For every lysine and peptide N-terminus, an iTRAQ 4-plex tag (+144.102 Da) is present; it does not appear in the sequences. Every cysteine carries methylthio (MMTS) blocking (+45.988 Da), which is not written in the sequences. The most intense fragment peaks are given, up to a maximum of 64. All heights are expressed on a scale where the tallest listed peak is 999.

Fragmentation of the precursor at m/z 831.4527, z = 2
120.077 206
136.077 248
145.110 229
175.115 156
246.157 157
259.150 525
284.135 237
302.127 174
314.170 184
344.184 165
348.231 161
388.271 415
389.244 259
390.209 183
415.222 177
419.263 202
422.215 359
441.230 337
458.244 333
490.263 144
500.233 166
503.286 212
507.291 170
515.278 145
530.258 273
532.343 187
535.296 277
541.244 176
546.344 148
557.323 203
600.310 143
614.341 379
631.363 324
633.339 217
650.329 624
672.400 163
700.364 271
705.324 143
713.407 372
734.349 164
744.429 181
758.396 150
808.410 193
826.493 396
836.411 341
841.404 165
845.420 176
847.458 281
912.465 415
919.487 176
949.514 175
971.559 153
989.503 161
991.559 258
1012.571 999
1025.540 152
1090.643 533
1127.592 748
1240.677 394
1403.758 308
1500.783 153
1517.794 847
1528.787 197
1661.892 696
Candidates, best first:
  NYIDWLVGVPWR - 99%
Molecular formula: C78[13C]3H116N19[15N]O18
Monoisotopic mass: 1660.8847 Da
Precursor error: +3.7 ppm
Matched intensity: 45%
Bonds covered: 9 of 11
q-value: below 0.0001
From protein: Lon protease (lon, A0A2W1KHP4)
Observed mass: 1660.891 Da
Order not shown by the fragments: P10-R12
Interpreted peaks:
136.08 immonium Y
145.11 intact tag
259.15 b1
422.22 b2
441.23 y3-NH3
458.24 y3
535.30 b3
557.32 y4
614.34 y5
650.33 b4
713.41 y6
808.41 a5
826.49 y7
836.41 b5
1012.57 y8
1127.59 y9
1240.68 y10
1403.76 y11
1661.89 p

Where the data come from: The sample under study is from Acidithiobacillus ferrooxidans ATCC 53993. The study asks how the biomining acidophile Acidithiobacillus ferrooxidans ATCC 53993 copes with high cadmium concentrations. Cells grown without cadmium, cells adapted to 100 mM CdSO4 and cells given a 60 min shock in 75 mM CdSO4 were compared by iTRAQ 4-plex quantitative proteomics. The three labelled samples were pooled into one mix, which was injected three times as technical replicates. Cells washed, sonicated; proteins precipitated, reduced (TCEP), alkylated (MMTS), trypsin-digested, iTRAQ 4-plex labelled (114 control, 115 adapted 100 mM CdSO4, 116 75 mM CdSO4 shock), pooled; nanoLC C18 250 min gradient, TripleTOF 5600 IDA. The sample: strain: ATCC 53993; material: cells; itraq mix: control (114), adapted to 100 mM CdSO4 (115), 60 min shock in 75 mM CdSO4 (116). The peptides come from proteins digested with trypsin. Acquired on TripleTOF 5600.